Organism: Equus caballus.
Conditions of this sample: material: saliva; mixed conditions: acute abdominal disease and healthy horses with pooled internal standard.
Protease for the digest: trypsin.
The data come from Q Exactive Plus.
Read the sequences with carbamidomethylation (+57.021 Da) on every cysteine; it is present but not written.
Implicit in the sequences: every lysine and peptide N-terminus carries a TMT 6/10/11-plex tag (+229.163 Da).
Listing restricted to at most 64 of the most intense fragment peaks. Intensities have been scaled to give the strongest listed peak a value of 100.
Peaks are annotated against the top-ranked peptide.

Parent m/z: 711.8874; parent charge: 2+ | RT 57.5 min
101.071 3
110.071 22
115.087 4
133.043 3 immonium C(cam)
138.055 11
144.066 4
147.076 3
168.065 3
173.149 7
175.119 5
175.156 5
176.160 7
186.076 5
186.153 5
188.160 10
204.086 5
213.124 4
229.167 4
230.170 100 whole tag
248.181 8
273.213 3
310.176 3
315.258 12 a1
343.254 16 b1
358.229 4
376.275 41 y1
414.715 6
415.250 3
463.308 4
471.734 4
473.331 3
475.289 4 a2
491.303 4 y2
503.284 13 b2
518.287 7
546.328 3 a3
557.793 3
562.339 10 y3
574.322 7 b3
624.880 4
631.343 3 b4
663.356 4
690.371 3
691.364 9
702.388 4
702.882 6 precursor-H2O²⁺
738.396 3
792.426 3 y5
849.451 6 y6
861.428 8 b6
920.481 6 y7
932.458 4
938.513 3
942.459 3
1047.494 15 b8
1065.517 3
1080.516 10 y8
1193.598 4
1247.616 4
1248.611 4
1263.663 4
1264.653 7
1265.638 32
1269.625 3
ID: LCAGTEADK (near certain)
PTMs: only the fixed ones
Theoretical neutral mass: 1421.7590 Da
Mass error: +0.9 ppm
Share of listed intensity explained: 52%
Source protein: Lactotransferrin (LTF, O77811)
Observed mass: 1421.760 Da